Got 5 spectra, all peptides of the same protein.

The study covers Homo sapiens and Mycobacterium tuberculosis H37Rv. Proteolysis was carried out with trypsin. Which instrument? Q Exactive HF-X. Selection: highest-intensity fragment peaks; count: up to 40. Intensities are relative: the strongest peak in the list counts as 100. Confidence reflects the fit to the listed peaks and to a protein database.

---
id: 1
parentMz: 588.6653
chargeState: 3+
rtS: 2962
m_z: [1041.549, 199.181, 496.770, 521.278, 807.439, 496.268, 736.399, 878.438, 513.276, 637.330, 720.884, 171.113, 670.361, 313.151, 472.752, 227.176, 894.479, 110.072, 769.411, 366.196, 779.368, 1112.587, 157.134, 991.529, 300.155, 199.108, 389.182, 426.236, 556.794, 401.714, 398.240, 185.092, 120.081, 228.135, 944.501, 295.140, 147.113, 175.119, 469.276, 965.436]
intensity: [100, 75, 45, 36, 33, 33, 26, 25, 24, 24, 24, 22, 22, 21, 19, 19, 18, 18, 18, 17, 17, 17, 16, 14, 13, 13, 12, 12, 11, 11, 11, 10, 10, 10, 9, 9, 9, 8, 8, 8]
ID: LLPTNLAPHAVGELYR
ID confidence: 99%
Could also be: none
Peak identities: y9 = 1041.549, a2 = 199.181, y9(2+) = 521.278, y7 = 807.439, y6 = 736.399, y14(3+) = 513.276, y5 = 637.330, y13(2+) = 720.884, internal AV = 171.113, y12(2+) = 670.361, internal PTN = 313.151, y8(2+) = 472.752, b2 = 227.176, H immonium = 110.072, y14(2+) = 769.411, y10 = 1112.587, internal GEL = 300.155, internal PT = 199.108, internal LPTN = 426.236, y10(2+) = 556.794, internal NL = 228.135, y8 = 944.501, internal PTN-18 = 295.140, y1 = 175.119

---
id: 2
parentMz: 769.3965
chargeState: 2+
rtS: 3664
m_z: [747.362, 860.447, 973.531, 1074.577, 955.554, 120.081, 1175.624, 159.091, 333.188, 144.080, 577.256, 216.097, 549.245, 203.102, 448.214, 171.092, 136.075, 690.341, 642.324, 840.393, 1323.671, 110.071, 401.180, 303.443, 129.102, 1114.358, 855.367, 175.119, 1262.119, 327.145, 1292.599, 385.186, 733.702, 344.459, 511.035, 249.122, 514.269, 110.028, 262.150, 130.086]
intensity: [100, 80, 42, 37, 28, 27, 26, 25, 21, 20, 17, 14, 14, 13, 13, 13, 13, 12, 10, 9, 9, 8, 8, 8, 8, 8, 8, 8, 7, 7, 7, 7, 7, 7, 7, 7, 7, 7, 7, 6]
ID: GASFTTLLGIEDASR
ID confidence: 99%
Could also be: none
Peak identities: y7 = 747.362, y8 = 860.447, y9 = 973.531, y10 = 1074.577, F immonium = 120.081, y11 = 1175.624, y3 = 333.188, y5 = 577.256, b3 = 216.097, internal TT = 203.102, y4 = 448.214, y6 = 690.341, y1 = 175.119, internal FT = 249.122, y2 = 262.150

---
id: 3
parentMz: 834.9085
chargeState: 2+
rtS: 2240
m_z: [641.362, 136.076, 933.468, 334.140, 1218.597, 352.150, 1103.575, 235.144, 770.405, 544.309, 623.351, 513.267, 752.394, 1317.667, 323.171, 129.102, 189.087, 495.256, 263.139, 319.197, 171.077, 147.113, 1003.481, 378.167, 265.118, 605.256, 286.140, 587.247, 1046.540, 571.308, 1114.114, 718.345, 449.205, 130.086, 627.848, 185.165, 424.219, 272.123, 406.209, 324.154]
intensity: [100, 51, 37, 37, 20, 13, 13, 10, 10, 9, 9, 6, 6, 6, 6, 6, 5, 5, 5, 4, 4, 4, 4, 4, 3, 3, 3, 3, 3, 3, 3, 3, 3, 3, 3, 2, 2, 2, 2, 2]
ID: STYVDGIYEPPQTAK
ID confidence: 99%
Could also be: none
Peak identities: y6 = 641.362, Y immonium = 136.076, y8 = 933.468, b3-18 = 334.140, y11 = 1218.597, b3 = 352.150, y10 = 1103.575, internal YV-28 = 235.144, y7 = 770.405, y5 = 544.309, y6-18 = 623.351, y7-18 = 752.394, y12 = 1317.667, internal PPQ = 323.171, y1-18 = 129.102, b2 = 189.087, internal PPQTA = 495.256, internal YV = 263.139, y3 = 319.197, b2-18 = 171.077, y1 = 147.113, internal YVD = 378.167, internal TY = 265.118, b6-18 = 605.256, internal DGI = 286.140, b7-18 = 718.345, internal DGIY = 449.205, y1-17 = 130.086, internal PPQT = 424.219, internal VDG = 272.123, a3 = 324.154

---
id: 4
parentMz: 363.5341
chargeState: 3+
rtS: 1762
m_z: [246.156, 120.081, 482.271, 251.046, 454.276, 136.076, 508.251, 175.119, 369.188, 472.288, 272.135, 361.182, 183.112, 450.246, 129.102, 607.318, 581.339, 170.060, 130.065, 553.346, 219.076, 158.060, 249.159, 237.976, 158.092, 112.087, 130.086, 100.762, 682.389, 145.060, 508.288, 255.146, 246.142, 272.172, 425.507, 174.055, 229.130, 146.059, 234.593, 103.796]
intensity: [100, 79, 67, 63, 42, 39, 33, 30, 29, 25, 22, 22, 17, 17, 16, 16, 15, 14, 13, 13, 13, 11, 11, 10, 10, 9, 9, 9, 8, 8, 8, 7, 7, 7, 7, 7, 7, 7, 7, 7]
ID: RDPLVFDAR
ID confidence: 99%
Could also be: none
Peak identities: y2 = 246.156, F immonium = 120.081, b4 = 482.271, a4 = 454.276, y4 = 508.251, y1 = 175.119, b3 = 369.188, b2 = 272.135, y3 = 361.182, y5 = 607.318, b5 = 581.339, a5 = 553.346, y1-17 = 158.092, R-17 immonium = 112.087, y2-17 = 229.130

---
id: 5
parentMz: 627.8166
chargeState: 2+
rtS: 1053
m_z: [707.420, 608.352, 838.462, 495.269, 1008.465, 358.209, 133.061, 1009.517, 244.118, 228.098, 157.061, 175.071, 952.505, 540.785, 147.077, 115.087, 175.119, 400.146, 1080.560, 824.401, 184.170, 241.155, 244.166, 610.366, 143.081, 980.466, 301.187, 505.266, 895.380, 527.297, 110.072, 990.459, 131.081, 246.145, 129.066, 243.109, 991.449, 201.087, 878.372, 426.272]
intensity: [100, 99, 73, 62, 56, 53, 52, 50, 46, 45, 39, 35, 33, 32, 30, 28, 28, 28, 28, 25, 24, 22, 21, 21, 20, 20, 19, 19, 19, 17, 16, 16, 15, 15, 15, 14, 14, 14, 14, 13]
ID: SSAGNMVIHGGPK
ID confidence: 99%
Could also be: none
Peak identities: y7 = 707.420, y6 = 608.352, y8 = 838.462, y5 = 495.269, y4 = 358.209, y10 = 1009.517, b3-18 = 228.098, b2-18 = 157.061, b2 = 175.071, y9 = 952.505, y11(2+) = 540.785, a2 = 147.077, b5-17 = 400.146, y11 = 1080.560, y2 = 244.166, y3 = 301.187, y10(2+) = 505.266, H immonium = 110.072, internal AG = 129.066, internal AGN = 243.109

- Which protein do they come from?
  ESX-3 secretion system protein EccC3 (eccC3, P9WNA9, Mycobacterium tuberculosis).

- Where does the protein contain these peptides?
  GASFTTLLGIEDASR (416-430), STYVDGIYEPPQTAK (698-712), RDPLVFDAR (811-819), SSAGNMVIHGGPK (820-832), LLPTNLAPHAVGELYR (1061-1076).

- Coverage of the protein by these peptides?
  Out of 1330 residues, 68; that is 5%.